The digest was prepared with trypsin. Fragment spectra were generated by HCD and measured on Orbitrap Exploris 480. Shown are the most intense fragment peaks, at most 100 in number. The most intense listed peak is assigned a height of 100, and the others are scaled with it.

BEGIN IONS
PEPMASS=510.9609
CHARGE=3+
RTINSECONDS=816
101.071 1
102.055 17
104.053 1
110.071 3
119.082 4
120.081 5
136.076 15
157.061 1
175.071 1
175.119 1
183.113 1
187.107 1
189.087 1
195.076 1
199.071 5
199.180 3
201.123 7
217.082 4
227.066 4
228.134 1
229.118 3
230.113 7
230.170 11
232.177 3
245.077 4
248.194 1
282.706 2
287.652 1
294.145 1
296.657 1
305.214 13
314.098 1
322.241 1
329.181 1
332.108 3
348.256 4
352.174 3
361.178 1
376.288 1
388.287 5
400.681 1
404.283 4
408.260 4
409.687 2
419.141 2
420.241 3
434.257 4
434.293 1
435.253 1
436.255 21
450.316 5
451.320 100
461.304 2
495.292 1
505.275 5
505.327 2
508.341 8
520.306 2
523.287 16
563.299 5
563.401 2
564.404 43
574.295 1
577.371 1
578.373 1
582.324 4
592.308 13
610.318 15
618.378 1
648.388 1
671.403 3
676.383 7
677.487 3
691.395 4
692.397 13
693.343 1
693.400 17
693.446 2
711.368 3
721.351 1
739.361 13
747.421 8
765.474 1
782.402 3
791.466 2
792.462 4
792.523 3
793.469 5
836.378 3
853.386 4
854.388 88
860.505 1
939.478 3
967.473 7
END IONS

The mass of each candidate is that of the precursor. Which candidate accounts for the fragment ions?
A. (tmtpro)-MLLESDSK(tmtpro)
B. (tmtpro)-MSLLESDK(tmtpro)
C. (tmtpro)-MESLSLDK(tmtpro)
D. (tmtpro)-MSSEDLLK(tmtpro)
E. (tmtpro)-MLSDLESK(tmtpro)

Answer: D
Looking at matched b and y ions, we get 3 for A, 3 for B, 2 for C, 10 for D and 2 for E.

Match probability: 99%
Peak annotations: 451.32 y1 | 564.40 y2 | 282.71 y2^2 | 677.49 y3 | 436.26 b1 | 523.29 b2 | 610.32 b3 | 739.36 b4 | 854.39 b5 | 967.47 b6 | 434.29 y1-NH3 | 505.28 b2-H2O | 592.31 b3-H2O | 721.35 b4-H2O | 836.38 b5-H2O | 408.26 a1 | 495.29 a2 | 582.32 a3 | 711.37 a4 | 939.48 a6 | 157.06 internal SS-H2O | 175.07 internal SS | 189.09 internal SE-CO | 199.07 internal SE-H2O | 201.12 internal DL-CO | 217.08 internal SE | 227.07 internal ED-H2O | 229.12 internal DL | 245.08 internal ED | 314.10 internal SED-H2O | 332.11 internal SED | 419.14 internal SSED | 102.06 E immonium | 104.05 M immonium | 305.21 tag ion